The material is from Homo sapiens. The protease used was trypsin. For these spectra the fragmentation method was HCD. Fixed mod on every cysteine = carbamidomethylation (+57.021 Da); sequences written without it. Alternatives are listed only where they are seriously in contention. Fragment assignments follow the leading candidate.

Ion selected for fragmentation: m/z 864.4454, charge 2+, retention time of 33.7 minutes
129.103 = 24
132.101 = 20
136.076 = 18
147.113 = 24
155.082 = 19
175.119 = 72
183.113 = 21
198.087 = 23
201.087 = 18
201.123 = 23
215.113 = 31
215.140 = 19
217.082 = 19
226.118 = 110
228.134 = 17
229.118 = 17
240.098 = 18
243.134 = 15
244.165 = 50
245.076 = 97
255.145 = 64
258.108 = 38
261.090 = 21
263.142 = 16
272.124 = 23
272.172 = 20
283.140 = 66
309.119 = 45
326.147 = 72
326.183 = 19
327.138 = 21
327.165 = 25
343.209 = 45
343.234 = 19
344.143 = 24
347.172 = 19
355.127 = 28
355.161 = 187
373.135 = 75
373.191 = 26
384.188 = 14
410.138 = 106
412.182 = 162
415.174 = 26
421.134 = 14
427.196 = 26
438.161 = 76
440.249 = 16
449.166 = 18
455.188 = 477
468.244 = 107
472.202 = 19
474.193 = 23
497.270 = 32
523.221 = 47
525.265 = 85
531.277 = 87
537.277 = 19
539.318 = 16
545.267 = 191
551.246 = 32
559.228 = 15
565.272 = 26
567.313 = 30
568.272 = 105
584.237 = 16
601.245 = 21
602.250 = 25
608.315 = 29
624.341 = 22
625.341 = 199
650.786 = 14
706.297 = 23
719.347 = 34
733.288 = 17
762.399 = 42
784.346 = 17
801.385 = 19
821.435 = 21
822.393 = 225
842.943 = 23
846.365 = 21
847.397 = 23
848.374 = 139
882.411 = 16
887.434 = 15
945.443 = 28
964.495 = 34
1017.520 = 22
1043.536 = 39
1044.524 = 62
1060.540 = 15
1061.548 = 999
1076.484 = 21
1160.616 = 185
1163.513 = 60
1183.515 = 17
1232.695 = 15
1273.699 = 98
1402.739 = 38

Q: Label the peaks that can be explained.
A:
y1+	175.119
y3+	343.209
y6+	625.341
y7+	762.399
y9+	964.495
y10+	1061.548
y10++	531.277
y11+	1160.616
y12+	1273.699
y13+	1402.739
b2+	198.087
b3+	326.147
b4+	455.188
b5+	568.272
y3-NH3+	326.183
y6-NH3+	608.315
y10-H2O+	1043.536
y10-NH3+	1044.524
b3-NH3+	309.119
b4-NH3+	438.161
b5-NH3+	551.246
a4+	427.196
int(PG)	155.082
int(EL-CO)	215.140
int(PQ)	226.118
int(QE-H2O)	240.098
int(EL)	243.134
int(QE)	258.108
int(PGQ)	283.140
int(PQE)	355.161
int(PQEL)	468.244
int(PQELV)	567.313

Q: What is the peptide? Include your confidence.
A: [+43.0058]-GPQELVPTTHPGQPAR
Est. probability: 0.95
Other contenders: none found

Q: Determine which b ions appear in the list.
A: b2, b3, b4 and b5.

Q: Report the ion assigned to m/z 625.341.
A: The ion y6+ gives the peak at m/z 625.341; it corresponds to the last 6 residues (PGQPAR), charge 1+.

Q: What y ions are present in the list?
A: y1, y3, y6, y7, y9, y10, y11, y12 and y13.

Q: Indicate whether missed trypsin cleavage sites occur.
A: Count: 0.